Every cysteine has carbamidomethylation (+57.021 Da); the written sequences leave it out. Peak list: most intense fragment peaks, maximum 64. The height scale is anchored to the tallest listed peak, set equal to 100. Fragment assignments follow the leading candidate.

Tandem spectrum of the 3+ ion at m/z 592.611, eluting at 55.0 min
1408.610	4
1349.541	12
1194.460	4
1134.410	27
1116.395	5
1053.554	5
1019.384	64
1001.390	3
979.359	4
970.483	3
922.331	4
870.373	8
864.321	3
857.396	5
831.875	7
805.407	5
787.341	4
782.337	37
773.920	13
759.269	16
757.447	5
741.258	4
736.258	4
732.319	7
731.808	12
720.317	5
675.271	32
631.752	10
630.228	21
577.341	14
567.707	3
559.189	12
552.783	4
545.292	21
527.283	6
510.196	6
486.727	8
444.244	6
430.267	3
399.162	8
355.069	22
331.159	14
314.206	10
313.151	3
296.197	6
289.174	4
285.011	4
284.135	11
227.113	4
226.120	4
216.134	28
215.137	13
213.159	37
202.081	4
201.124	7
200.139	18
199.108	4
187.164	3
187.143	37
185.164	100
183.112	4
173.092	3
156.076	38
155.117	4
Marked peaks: 185.164: a2+ | 1019.384: y9+ | 156.076: y1+ | 187.143: int(TI-CO) | 782.337: y14++ | 213.159: b2+ | 675.271: y12++ | 216.134: int(SK) | 1134.410: y10+ | 630.228: y6+ | 759.269: y7+ | 331.159: int(SKD) | 215.137: int(TI) | 1349.541: y12+ | 731.808: y13++ | 559.189: y5+ | 284.135: y3+ | 314.206: b3+ | 631.752: y11++ | 399.162: y4+ | 831.875: y15++ | 201.124: int(VT) | 296.197: b3-H2O+ | 510.196: y9++ | 444.244: int(ISKD) | 1116.395: y10-H2O+ | 757.447: b7+ | 736.258: int(PYEACD) | 227.113: y2+ | 922.331: y8+ | 741.258: y7-H2O+ | 183.112: int(VT-H2O) | 430.267: int(TISK) | 313.151: int(SKD-H2O) | 567.707: y10++
Peptide: LVTISKDPYEACDGAH
Confidence in the match: high, 99%
Monoisotopic mass: 1774.8196 Da; Backbone bonds with an ion: 15 of 15; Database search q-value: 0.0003; Protein match: UDP-glucose 6-dehydrogenase (LOC100770435, A0A8C2MC28); Residues: 394-409; Measured neutral mass: 1774.811 Da; Cleavage: one end was not made by the enzyme; Order not shown by the fragments: none

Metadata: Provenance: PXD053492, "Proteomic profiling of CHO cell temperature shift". Sample species: Cricetulus griseus. The sample: strain: CHO-K1 (monoclonal antibody producing); material: cells; medium: SFM-II; treatment: temperature shift to 31 °C. Proteins were cut into peptides with trypsin. Recorded with HCD fragmentation (instrument: Orbitrap Eclipse).